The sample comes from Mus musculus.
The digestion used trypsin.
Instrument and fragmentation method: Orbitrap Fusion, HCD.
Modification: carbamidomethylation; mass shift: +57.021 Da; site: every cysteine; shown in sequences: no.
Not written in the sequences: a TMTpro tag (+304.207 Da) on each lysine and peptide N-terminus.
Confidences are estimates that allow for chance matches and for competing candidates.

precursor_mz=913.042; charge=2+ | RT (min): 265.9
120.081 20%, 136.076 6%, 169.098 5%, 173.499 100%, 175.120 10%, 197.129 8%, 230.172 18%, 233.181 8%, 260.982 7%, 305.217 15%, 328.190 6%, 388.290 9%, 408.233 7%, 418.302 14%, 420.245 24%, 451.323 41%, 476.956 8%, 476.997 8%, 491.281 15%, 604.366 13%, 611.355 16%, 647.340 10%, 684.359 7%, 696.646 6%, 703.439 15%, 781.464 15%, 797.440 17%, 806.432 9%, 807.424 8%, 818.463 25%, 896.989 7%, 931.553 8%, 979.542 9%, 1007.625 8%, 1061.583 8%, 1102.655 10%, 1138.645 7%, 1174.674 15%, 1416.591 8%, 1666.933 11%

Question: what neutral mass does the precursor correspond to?
Evaluating 2 × (m/z − 1.00728) gives 1824.069 Da.

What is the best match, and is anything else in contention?
1) DALVDIIGICK | 0.99

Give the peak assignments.
305.217 tag ion | 328.190 internal-LVD | 420.245 b_1 | 451.323 y_1 | 491.281 b_2 | 604.366 b_3 | 611.355 y_2 | 703.439 b_4 | 781.464 y_4 | 818.463 b_5 | 931.553 b_6 | 1007.625 y_6

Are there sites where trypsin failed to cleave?
Count: 0.

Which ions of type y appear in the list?
y1, y2, y4 and y6.

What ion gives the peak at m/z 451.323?
m/z: 451.323 | Ion: y_1 | Description: the last residue (K), charge 1+

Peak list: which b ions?
b1, b2, b3, b4, b5 and b6.